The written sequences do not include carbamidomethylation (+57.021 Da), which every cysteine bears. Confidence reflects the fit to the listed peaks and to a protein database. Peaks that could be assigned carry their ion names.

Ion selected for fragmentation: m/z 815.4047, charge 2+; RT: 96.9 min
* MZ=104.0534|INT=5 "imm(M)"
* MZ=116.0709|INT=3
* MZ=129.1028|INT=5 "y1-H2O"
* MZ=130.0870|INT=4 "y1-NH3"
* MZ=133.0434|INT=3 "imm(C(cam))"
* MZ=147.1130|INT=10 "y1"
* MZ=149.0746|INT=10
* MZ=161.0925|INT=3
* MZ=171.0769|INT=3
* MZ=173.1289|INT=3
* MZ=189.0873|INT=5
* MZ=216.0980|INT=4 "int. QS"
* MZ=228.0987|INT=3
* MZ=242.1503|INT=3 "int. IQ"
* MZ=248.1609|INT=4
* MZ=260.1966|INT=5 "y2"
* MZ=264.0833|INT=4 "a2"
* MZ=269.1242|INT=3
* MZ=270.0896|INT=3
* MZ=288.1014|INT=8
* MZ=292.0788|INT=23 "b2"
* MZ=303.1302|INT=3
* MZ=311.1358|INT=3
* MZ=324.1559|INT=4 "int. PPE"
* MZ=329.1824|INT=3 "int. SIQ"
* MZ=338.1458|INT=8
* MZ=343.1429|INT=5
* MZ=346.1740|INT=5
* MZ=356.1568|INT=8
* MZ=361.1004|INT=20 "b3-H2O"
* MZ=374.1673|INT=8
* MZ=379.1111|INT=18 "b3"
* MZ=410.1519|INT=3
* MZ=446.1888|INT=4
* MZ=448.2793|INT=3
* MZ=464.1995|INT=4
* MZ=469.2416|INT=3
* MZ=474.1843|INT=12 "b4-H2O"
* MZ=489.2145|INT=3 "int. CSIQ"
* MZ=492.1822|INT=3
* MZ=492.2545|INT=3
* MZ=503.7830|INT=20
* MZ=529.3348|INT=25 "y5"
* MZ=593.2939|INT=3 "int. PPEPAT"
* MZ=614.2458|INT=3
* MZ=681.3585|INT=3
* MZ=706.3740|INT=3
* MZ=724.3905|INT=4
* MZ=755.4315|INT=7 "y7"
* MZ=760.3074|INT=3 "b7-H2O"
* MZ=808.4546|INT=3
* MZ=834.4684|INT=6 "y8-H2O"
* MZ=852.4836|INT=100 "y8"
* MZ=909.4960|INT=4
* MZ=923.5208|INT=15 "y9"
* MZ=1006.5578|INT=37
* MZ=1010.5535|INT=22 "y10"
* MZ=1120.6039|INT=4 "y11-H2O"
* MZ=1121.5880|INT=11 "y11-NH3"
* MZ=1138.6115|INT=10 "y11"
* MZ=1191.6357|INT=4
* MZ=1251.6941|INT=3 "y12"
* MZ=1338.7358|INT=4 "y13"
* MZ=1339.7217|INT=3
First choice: MCSIQSAPPEPATLK
Estimated confidence: 0.99
Theoretical neutral mass: 1628.7902 Da; Backbone bonds with an ion: 10 of 14; From protein: Calpastatin (CAST, P20810)

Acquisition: Species of origin: Homo sapiens. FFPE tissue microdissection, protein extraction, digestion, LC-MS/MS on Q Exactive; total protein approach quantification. Conditions of this sample: material: colorectal tissue, microdissected cells (FFPE); clinical group: adenoma. Fragmentation by HCD.